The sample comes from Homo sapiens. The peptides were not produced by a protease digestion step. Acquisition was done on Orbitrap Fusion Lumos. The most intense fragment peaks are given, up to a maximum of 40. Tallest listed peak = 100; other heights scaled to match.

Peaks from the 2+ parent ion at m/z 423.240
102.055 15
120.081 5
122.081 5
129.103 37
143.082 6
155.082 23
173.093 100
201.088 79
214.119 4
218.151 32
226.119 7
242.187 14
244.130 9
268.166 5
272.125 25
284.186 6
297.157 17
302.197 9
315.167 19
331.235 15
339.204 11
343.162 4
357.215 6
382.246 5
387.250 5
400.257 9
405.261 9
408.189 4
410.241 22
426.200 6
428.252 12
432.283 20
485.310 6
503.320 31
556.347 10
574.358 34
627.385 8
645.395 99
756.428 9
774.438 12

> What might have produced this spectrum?
AEAAATLKA - 99%

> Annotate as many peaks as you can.
173.093 (a2); 645.395 (y7); 201.088 (b2); 574.358 (y6); 218.151 (y2); 503.320 (y5); 272.125 (b3); 432.283 (y4); 315.167 (a4); 102.055 (immonium E); 331.235 (y3); 242.187 (internal LK); 774.438 (y8); 556.347 (y6-H2O); 244.130 (a3); 756.428 (b8); 627.385 (y7-H2O); 357.215 (internal AATL); 485.310 (y5-H2O); 143.082 (internal AA); 214.119 (internal AAA); 343.162 (b4)

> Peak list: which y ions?
y2, y3, y4, y5, y6, y7 and y8.